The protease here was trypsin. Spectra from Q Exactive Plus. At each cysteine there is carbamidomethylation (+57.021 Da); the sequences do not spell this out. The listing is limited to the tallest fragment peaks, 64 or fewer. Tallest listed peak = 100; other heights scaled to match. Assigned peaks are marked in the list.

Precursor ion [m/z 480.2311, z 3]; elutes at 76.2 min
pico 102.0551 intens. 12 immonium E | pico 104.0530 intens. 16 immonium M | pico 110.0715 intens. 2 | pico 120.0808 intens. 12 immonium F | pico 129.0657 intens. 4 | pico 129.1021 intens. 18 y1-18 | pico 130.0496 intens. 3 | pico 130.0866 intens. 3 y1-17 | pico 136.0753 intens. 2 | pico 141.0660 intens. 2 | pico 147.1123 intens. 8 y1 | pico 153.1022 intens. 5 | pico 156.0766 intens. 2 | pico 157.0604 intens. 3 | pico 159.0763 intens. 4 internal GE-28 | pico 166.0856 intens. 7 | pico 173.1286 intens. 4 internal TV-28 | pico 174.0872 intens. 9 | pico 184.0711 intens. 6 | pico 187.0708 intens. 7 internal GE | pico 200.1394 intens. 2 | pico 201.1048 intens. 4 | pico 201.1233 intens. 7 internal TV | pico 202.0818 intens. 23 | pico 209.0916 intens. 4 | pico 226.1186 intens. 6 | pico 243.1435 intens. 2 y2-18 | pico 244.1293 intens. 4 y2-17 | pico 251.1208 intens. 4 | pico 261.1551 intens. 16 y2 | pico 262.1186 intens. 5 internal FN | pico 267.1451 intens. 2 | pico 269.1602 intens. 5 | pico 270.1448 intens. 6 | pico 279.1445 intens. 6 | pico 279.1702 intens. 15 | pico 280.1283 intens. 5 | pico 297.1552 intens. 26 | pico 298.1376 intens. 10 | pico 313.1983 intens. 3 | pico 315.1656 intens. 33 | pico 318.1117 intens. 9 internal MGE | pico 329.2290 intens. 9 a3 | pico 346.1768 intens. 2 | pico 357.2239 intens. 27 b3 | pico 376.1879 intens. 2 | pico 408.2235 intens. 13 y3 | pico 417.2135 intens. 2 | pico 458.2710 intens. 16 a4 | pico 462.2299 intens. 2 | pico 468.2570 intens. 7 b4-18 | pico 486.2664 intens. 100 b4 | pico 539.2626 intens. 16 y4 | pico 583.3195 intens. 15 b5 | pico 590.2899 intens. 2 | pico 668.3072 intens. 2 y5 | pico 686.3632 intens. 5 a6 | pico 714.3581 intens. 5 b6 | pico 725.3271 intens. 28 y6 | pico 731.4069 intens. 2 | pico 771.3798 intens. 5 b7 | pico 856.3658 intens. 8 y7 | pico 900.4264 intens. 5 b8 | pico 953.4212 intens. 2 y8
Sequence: RTVEPMGEMFNK
Match probability: 99%
PTMs: none
Theoretical neutral mass: 1437.6745 Da
Precursor mass error: -2.1 ppm
Bond coverage: 9 of 11
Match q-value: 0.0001
Observed mass: 1437.671 Da